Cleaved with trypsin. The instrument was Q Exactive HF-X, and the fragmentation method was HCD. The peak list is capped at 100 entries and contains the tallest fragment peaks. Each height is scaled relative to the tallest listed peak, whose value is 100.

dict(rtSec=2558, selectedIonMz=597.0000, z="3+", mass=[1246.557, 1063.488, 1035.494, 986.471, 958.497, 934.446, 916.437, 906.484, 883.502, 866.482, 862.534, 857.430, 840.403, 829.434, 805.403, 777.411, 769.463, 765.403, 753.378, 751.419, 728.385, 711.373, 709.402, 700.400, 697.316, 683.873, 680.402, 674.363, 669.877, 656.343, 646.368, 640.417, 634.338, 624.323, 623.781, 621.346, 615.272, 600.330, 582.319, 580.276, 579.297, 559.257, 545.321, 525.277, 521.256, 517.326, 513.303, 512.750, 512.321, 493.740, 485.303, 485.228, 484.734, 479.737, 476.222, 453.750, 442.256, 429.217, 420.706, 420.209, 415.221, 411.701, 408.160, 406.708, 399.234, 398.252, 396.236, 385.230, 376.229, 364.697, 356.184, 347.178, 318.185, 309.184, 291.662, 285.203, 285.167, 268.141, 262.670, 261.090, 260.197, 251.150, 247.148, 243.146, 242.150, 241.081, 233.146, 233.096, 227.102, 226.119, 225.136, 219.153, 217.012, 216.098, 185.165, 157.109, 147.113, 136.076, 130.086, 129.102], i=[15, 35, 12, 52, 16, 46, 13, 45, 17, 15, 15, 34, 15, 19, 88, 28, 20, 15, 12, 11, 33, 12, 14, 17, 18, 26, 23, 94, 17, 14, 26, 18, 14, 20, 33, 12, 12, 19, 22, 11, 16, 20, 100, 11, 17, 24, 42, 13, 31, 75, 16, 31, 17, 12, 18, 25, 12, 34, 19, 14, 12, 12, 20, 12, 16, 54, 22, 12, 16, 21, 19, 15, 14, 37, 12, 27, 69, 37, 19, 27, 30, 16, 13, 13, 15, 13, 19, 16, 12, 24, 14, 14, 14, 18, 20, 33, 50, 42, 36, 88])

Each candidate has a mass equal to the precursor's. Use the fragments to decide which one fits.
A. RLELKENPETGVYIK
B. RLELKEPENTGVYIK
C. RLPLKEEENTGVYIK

Chosen: A (RLELKENPETGVYIK).

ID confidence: 99%
Marked peaks:
* 129.102 = y1-H2O
* 130.086 = y1-NH3
* 136.076 = immonium Y
* 147.113 = y1
* 260.197 = y2
* 376.229 = b6-H2O++
* 385.230 = b6++
* 399.234 = b3
* 442.256 = b7++
* 453.750 = y8++
* 512.321 = b4
* 634.338 = b11++
* 640.417 = b5
* 680.402 = y6
* 683.873 = b12++
* 765.403 = b13++
* 769.463 = b6
* 866.482 = b7-NH3
* 883.502 = b7
* 906.484 = y8